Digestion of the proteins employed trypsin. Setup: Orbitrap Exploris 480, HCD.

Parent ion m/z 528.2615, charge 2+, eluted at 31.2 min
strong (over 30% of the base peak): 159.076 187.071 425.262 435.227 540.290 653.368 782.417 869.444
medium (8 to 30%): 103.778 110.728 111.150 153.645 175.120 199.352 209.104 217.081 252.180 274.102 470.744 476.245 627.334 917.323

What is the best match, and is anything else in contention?
DASELDHLR
Confidence: confident

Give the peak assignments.
159.076 a2; 175.120 y1; 187.071 b2; 217.081 SE internal; 274.102 b3; 425.262 y3; 435.227 y7++; 470.744 y8++; 540.290 y4; 653.368 y5; 782.417 y6; 869.444 y7